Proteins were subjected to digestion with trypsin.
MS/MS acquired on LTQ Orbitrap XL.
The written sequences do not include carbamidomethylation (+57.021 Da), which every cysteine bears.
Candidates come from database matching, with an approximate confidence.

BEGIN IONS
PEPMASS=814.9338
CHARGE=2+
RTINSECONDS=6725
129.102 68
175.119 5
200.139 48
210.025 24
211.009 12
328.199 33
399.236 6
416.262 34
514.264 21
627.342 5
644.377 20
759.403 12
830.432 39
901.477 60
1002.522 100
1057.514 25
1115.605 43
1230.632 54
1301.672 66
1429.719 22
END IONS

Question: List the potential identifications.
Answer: AKQADLTAADLDAAVR, probability 0.99

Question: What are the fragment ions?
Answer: 175.119 = y1; 416.262 = y4; 644.377 = y6; 759.403 = y7; 830.432 = y8; 901.477 = y9; 1002.522 = y10; 1115.605 = y11; 1230.632 = y12; 1301.672 = y13; 1429.719 = y14; 200.139 = b2; 328.199 = b3; 399.236 = b4; 514.264 = b5; 627.342 = b6

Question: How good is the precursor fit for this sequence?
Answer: Expected m/z 814.9338; deviation +0.1 ppm.